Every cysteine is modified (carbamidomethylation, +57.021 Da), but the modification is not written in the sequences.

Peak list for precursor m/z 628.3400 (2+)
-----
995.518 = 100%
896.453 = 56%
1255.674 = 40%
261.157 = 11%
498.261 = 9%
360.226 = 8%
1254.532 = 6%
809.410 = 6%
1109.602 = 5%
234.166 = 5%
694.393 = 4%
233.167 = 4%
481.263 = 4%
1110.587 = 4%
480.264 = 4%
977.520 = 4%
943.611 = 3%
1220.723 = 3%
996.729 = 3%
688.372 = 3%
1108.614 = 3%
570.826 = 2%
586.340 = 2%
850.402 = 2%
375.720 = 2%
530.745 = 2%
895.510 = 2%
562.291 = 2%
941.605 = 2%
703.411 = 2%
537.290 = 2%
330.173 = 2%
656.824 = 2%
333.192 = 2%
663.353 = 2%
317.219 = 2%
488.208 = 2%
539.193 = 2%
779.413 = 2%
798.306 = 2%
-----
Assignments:
* 333.192 = y2 +WK
* 480.264 = y3 +F
* 694.393 = y4 +K(hib)
* 809.410 = y5 +D
* 896.453 = y6 +S
* 995.518 = y7 +V
* 498.261 = y7^2+
* 1108.614 = y8 +L
* 261.157 = b2 +FL
* 360.226 = b3 +V
* 562.291 = b5 +SD
* 977.520 = y7-18
* 233.167 = a2
* 1255.674 = precursor
Interpretation: FLVSDK(hib)FWK (confidence 90%)
Modified residues: hydroxyisobutyrylation on K6
Calculated mass: 1254.6649 Da
Bonds covered: 7 of 8
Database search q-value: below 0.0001
From protein: Dipeptidyl peptidase 2 (Dpp7, Q9ET22)
Position in protein: 67-75
Species: Mus musculus
Residues whose order the peaks leave open: W8-K9

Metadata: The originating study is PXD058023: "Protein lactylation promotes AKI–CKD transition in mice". The material is from Mus musculus. Sample conditions: material: kidney. Enzyme: trypsin. The data come from timsTOF Pro. Fragment peaks have been charge-reduced to 1+ wherever their charge could be determined.